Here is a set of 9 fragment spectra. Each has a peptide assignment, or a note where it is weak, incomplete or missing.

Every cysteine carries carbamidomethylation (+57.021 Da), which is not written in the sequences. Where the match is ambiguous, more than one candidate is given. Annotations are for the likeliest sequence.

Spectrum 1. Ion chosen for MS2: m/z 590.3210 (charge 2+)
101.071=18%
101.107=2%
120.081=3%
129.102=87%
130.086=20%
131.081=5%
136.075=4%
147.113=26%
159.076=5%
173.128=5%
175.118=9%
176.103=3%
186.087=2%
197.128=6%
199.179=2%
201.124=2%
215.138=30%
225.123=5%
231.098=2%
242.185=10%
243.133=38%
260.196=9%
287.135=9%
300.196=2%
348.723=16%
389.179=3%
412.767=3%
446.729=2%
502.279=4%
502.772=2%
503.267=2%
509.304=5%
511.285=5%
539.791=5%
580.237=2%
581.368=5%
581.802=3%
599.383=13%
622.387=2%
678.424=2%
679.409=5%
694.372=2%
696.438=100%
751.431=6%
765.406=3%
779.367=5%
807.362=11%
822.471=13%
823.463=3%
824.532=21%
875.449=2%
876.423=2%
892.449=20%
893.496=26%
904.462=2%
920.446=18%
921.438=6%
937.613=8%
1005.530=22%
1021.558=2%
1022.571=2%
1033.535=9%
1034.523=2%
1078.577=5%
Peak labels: 147.11 -> y1 +K, 260.20 -> y2 +L, 751.43 -> y7, 822.47 -> y8 +A, 893.50 -> y9 +A, 1021.56 -> y10 +Q, 511.29 -> y10 2+, 1078.58 -> y11 +G, 539.79 -> y11 2+, 159.08 -> b2 +TG, 287.14 -> b3 +Q, 580.24 -> b6 +AAE[Cation:Na], 807.36 -> b9 +LGG, 920.45 -> b10 +L, 1033.54 -> b11 +L, 129.10 -> y1-H2O, 130.09 -> y1-NH3, 242.19 -> y2-H2O, 502.28 -> y10-H2O 2+, 502.77 -> y10-NH3 2+, 131.08 -> a2, 779.37 -> a9, 892.45 -> a10, 1005.53 -> a11, 581.80 -> prec-NH3 2+, 101.07 -> Q immonium, 101.11 -> K immonium
Candidate sequences:
#1 TGQAAELGGLLK plus a sodium ion in place of a proton (+21.982 Da), site not determined (prob. 90%)

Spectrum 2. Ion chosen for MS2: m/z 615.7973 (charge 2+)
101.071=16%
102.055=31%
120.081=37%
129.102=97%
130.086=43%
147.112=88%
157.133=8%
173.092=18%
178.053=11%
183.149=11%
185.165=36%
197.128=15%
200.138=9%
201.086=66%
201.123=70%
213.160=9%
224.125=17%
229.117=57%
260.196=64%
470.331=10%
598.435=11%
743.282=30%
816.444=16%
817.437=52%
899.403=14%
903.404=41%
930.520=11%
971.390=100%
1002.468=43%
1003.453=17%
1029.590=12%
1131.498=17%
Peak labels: 147.11 -> y1 +K, 260.20 -> y2 +I, 903.40 -> y7, 1002.47 -> y8 +V, 1131.50 -> y9 +E, 229.12 -> b2 +VE, 971.39 -> b8, 129.10 -> y1-H2O, 130.09 -> y1-NH3, 201.12 -> a2, 102.06 -> E immonium, 120.08 -> F immonium
Candidate sequences:
#1 VEVTEFEDIK + a sodium ion in place of a proton (+21.982 Da) (site open) (prob. 90%)

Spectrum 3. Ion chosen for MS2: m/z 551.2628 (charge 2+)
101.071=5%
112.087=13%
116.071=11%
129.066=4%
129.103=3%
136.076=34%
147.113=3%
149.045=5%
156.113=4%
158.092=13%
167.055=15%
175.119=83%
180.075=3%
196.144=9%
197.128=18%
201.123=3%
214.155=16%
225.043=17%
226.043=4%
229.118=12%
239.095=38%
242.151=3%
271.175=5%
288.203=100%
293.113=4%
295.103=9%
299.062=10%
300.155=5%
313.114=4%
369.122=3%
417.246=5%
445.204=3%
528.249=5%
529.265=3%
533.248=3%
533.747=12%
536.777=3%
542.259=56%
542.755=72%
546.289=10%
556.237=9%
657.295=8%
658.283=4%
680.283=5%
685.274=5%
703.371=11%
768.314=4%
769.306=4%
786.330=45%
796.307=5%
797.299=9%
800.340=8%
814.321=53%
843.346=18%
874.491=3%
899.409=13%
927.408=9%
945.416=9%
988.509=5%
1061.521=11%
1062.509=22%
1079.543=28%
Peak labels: 175.12 -> y1 +R, 288.20 -> y2 +I, 417.25 -> y3 +E, 546.29 -> y4 +E, 242.15 -> b2 +QL, 556.24 -> b4 +YE[Cation:Na], 685.27 -> b5 +E, 814.32 -> b6 +E, 927.41 -> b7 +I, 158.09 -> y1-NH3, 271.18 -> y2-NH3, 529.27 -> y4-NH3, 680.28 -> y5-NH3, 843.35 -> y6-NH3, 796.31 -> b6-H2O, 797.30 -> b6-NH3, 101.07 -> a1, 214.16 -> a2, 786.33 -> a6, 899.41 -> a7, 542.26 -> prec-H2O 2+, 542.76 -> prec-NH3 2+, 112.09 -> R-NH3 immonium, 136.08 -> Y immonium
Candidate sequences:
#1 QLYEEEIR with a sodium ion in place of a proton (+21.982 Da) (unlocalised) (prob. 90%)

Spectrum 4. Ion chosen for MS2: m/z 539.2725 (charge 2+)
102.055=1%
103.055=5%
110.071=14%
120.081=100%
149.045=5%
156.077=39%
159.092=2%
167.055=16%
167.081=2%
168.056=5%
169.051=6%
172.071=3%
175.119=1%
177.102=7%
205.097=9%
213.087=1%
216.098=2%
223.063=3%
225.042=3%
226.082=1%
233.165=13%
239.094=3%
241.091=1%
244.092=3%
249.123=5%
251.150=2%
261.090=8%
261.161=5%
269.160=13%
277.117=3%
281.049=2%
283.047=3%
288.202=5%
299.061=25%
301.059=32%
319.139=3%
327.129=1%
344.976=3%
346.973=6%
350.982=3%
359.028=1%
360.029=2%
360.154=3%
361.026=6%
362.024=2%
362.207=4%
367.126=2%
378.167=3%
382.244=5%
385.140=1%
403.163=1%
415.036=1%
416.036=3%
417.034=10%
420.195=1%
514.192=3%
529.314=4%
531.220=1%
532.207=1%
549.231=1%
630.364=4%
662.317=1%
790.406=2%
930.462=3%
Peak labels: 156.08 -> y1 +H, 269.16 -> y2 +I, 382.24 -> y3 +I, 529.31 -> y4 +F, 630.36 -> y5 +T, 930.46 -> y8 +GNE, 205.10 -> b2 +FG, 319.14 -> b3 +N, 549.23 -> b5 +ET, 251.15 -> y2-H2O, 531.22 -> b5-H2O, 532.21 -> b5-NH3, 177.10 -> a2, 172.07 -> internal GN, 216.10 -> internal NE-CO, 226.08 -> internal NE-H2O, 233.17 -> internal FI-CO, 244.09 -> internal NE, 249.12 -> internal TF, 261.16 -> internal FI, 360.15 -> internal ETF-H2O, 362.21 -> internal TFI, 378.17 -> internal ETF, 102.06 -> E immonium, 110.07 -> H immonium, 120.08 -> F immonium
Candidate sequences:
#1 FGNETFIIH (prob. 99%)

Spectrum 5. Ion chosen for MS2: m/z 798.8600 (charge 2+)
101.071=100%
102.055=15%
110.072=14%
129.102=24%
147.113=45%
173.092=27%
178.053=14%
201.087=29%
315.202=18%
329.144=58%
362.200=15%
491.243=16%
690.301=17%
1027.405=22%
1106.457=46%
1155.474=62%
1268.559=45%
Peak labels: 147.11 -> y1 +K, 362.20 -> y3 +SQ, 491.24 -> y4 +E, 1027.41 -> y9, 1155.47 -> y11 +GA, 1268.56 -> y12 +L, 201.09 -> b2 +AE, 329.14 -> b3 +Q, 1106.46 -> b11, 129.10 -> y1-H2O, 690.30 -> y13-NH3 2+, 173.09 -> a2, 101.07 -> Q immonium, 102.06 -> E immonium
Candidate sequences:
#1 AEQLGAEGNVDESQK and a sodium ion in place of a proton (+21.982 Da), position not fixed by the fragments (prob. 40%)
#2 something unlisted (prob. 60%)

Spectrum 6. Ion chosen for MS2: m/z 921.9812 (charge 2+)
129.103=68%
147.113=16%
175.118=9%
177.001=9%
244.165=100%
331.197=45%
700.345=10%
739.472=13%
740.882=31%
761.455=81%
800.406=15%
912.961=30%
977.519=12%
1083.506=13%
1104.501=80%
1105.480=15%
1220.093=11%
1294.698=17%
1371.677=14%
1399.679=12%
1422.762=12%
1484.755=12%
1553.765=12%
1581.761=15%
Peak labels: 147.11 -> y1 +K, 244.17 -> y2 +P, 331.20 -> y3 +S, 739.47 -> y7, 977.52 -> y9 +TD[Cation:Na], 1294.70 -> y12 +GFI, 1422.76 -> y13 +Q, 1104.50 -> b9, 1399.68 -> b12 +PVV, 700.35 -> b12 2+, 800.41 -> b14 2+ +LS, 129.10 -> y1-H2O
Candidate sequences:
#1 KYEQGFITDPVVLSPK, carrying a sodium ion in place of a proton (+21.982 Da) at an undetermined site (prob. 90%)

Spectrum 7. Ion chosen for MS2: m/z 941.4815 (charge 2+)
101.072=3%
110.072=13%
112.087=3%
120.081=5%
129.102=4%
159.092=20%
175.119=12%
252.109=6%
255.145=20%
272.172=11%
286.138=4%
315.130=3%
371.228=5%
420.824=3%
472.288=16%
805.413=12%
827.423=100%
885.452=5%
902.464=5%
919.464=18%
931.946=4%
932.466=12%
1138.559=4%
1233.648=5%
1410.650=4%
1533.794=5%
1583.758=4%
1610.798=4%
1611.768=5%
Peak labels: 175.12 -> y1 +R, 272.17 -> y2 +P, 472.29 -> y4 +SL, 1233.65 -> y11, 827.42 -> y15 2+, 286.14 -> b3 +LDG, 1610.80 -> b15, 255.15 -> y2-NH3, 932.47 -> prec-H2O 2+, 112.09 -> R-NH3 immonium
Candidate sequences:
#1 LDGLVETPTGYIESLPR and a sodium ion in place of a proton (+21.982 Da), position not fixed by the fragments (prob. 40%)
#2 something unlisted (prob. 60%)

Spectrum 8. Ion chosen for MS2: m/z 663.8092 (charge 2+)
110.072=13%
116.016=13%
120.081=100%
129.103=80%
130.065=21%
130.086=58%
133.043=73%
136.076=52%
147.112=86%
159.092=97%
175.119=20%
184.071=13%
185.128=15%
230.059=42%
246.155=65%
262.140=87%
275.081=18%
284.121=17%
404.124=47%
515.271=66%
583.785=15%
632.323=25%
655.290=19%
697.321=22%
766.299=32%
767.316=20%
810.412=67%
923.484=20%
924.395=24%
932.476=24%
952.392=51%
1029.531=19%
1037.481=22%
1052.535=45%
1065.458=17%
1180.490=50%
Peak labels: 147.11 -> y1 +K, 284.12 -> y2 +D[Cation:Na], 697.32 -> y5 +NWL, 810.41 -> y6 +I, 923.48 -> y7 +I, 1052.54 -> y8 +E, 583.79 -> y9 2+ +N, 275.08 -> b2 +CN, 404.12 -> b3 +E, 1180.49 -> b9, 129.10 -> y1-H2O, 130.09 -> y1-NH3, 133.04 -> a1, 655.29 -> prec-NH3 2+, 159.09 -> W immonium
Candidate sequences:
#1 CNEIINWLDK, carrying a sodium ion in place of a proton (+21.982 Da) at an undetermined site (prob. 90%)

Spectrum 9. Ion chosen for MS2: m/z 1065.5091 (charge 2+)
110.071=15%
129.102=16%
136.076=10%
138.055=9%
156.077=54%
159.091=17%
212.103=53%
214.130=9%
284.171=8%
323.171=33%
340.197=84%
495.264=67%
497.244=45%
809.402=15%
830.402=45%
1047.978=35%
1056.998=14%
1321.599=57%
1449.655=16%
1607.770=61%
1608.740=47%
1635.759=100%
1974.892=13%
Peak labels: 156.08 -> y1 +H, 284.17 -> y2 +K, 495.26 -> y4 +PN, 809.40 -> y7 +AGW, 214.13 -> b2 +GR, 497.24 -> b5 +PGE, 1321.60 -> b15, 1449.66 -> b17 +AG, 1635.76 -> b18 +W, 1057.00 -> prec-NH3 2+, 212.10 -> internal PN, 340.20 -> internal PNK, 110.07 -> H immonium, 159.09 -> W immonium
Candidate sequences:
#1 GRPGEPPAASSAAGDAGWPNKH (prob. 90%)

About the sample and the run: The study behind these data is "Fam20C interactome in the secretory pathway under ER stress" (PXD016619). Organism: Homo sapiens. Digestion enzyme: trypsin. MS2 spectra: HCD, acquired on Q Exactive.